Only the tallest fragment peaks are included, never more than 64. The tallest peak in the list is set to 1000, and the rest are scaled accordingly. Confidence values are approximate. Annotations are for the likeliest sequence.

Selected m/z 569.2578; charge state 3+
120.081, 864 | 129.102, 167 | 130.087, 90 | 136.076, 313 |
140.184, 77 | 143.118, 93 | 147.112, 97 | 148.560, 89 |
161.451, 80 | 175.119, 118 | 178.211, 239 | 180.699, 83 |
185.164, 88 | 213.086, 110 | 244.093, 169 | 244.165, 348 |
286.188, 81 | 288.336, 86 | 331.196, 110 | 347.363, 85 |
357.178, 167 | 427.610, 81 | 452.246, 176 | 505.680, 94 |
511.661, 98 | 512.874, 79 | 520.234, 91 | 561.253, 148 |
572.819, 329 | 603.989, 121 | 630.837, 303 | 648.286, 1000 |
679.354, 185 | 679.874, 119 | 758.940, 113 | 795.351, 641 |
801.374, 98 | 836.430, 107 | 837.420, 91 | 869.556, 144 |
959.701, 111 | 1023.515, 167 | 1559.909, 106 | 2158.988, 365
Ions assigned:
imm. F 120.081
y1-H2O 129.102
y1-NH3 130.087
imm. Y 136.076
y1 147.112
int DQ 244.093
y2 244.165
y3 331.196
b3 357.178
b4 520.234
y5 561.253
y6 648.286
y7 795.351
Likeliest peptide: IDQYYDLFSDDSPK [very strong]
Intensity explained: 51%
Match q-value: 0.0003
From protein: Alpha-2-macroglobulin receptor-associated protein (LOC113496681, A0A7E5VTW7)
Measured neutral mass: 1704.752 Da
Stretches of unproven order: I1-Q3, Y5-L7

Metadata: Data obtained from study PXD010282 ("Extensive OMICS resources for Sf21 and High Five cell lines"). Organisms in this study: Spodoptera frugiperda and Trichoplusia ni. Recorded for this sample: strain: High Five; material: cells; extract: tryptic peptides, high pH reversed-phase prefractionated; method: MaxQuant Andromeda peak list, HCD FTMS. Proteolytic enzyme: trypsin. Multiply charged fragments may be listed at their singly charged m/z, since the data were charge-deconvoluted.